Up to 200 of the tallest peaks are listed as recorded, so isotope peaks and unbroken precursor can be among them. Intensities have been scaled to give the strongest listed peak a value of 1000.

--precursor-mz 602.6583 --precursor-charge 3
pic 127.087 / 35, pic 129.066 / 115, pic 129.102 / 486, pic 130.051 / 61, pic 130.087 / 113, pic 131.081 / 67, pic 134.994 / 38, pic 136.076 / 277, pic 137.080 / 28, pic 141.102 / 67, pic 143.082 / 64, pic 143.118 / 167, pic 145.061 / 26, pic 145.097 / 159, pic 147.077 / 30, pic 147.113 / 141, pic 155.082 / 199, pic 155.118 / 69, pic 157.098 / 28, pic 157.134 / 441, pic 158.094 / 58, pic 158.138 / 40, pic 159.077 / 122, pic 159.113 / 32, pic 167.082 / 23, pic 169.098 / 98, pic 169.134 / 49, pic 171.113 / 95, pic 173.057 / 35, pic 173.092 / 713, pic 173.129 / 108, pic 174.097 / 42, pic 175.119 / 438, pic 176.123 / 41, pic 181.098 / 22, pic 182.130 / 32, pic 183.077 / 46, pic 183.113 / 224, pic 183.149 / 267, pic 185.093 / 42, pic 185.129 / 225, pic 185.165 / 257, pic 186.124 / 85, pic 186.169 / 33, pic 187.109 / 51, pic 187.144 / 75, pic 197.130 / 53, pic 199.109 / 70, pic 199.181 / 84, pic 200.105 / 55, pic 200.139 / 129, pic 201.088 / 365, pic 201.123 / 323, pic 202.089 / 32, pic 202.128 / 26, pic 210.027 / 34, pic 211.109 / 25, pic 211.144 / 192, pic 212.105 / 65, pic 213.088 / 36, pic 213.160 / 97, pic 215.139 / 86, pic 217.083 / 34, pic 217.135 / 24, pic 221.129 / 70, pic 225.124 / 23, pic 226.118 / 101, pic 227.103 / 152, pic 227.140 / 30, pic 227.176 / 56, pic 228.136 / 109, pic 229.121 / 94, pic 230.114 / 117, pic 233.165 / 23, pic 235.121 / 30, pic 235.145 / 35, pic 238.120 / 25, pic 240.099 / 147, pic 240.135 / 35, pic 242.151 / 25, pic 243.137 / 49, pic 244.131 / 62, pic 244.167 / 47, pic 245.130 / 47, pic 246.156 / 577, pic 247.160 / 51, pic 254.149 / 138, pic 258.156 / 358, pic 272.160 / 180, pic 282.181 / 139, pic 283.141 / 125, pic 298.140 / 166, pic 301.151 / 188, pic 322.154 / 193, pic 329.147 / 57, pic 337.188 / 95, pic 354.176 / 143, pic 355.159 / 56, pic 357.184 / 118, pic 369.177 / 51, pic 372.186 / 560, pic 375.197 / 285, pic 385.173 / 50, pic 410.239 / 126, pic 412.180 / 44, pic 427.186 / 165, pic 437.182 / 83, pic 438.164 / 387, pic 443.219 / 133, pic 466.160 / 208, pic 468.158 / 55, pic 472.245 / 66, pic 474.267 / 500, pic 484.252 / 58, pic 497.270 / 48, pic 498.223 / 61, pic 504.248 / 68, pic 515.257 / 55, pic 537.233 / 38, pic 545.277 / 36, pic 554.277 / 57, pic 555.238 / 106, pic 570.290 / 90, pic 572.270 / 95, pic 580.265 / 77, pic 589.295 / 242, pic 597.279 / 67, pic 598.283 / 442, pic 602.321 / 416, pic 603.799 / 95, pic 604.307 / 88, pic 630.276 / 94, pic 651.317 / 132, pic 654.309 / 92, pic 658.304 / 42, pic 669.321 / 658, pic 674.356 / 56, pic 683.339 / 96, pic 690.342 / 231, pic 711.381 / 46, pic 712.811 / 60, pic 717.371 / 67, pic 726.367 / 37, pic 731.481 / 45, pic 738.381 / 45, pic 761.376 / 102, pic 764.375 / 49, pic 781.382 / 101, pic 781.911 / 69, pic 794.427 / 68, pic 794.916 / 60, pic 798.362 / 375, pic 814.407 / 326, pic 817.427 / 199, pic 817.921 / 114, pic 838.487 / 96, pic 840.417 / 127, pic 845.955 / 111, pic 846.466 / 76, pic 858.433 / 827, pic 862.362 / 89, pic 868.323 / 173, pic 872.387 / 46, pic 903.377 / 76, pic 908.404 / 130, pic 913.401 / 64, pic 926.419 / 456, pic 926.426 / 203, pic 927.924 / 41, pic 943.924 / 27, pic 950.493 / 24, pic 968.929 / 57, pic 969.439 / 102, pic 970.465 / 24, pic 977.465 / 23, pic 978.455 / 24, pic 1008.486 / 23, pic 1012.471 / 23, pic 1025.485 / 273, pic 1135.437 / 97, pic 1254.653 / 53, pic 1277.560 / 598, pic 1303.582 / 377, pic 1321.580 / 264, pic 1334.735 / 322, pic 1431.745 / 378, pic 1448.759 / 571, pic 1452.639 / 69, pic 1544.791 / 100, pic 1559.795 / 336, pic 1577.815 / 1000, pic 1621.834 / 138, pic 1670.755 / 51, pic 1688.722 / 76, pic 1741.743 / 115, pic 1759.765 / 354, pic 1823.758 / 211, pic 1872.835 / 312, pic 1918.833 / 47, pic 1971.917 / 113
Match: none found

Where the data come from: Species in the dataset: Chlamydomonas reinhardtii and Saccharomyces cerevisiae. The sample: material: cell lysate; medium: full medium with 2% glucose; extract: GFP-Trap co-immunoprecipitation, on-bead tryptic digest. Digestion of the proteins employed trypsin. Acquisition instrument: Q Exactive HF. The software merged each recognised isotope cluster into one peak at charge 1.